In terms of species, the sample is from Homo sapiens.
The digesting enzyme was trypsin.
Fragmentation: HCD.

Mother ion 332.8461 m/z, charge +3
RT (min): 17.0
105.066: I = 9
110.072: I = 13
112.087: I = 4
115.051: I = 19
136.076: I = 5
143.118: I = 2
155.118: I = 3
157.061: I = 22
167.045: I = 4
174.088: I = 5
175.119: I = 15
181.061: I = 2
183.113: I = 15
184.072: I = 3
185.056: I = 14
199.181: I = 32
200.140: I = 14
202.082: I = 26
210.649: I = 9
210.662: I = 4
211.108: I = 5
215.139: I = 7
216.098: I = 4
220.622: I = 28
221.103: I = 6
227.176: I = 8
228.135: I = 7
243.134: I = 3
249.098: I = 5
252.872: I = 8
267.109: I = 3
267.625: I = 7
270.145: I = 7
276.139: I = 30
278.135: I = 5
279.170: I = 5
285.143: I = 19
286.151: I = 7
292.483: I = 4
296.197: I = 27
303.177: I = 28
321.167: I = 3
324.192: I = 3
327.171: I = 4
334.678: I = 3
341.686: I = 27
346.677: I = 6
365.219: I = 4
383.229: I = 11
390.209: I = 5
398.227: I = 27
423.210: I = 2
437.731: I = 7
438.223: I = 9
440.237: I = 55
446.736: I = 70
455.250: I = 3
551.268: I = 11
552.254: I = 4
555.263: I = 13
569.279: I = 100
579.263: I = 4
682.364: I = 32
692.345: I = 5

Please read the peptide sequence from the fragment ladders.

In neutral form, the 3+ precursor at m/z 332.8461 has a mass of 995.516 Da.

y ions in order from the C-terminus, measured from water plus a proton (19.018):
y1 175.119: +156.101 = R
y2 303.177: +128.058 = Q
y3 440.237: +137.060 = H
y4 569.279: +129.042 = E
y5 682.364: +113.085 = L/I
Last y ion to MH+: 314.16 = perhaps K + W (order unknown)

So far the sequence reads <gap 314.16>LEHQR, with masses in place of the unread parts. I and L are not distinguished.

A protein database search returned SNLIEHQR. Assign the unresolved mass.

314.16 = SNL (calculated 314.159)
Total: 995.515 Da calculated, 995.516 Da from the precursor.

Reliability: 0.95
Annotated peaks: [(110.07, "imm(H)"), (112.09, "imm(R-NH3)"), (174.09, "a2"), (175.12, "y1"), (184.07, "b2-H2O"), (185.06, "b2-NH3"), (199.18, "int LI-CO"), (200.14, "int NL-CO"), (202.08, "b2"), (215.14, "int IE-CO"), (220.62, "y3^2"), (227.18, "int LI"), (228.14, "int NL"), (243.13, "int IE"), (249.10, "int EH-H2O"), (267.11, "int EH"), (276.14, "y4-H2O^2"), (285.14, "y4^2"), (286.15, "y2-NH3"), (303.18, "y2"), (327.17, "precursor-NH3^3"), (341.69, "y5^2"), (398.23, "y6^2"), (423.21, "y3-NH3"), (440.24, "y3"), (446.74, "y7-NH3^2"), (455.25, "y7^2"), (551.27, "y4-H2O"), (552.25, "y4-NH3"), (569.28, "y4"), (682.36, "y5")]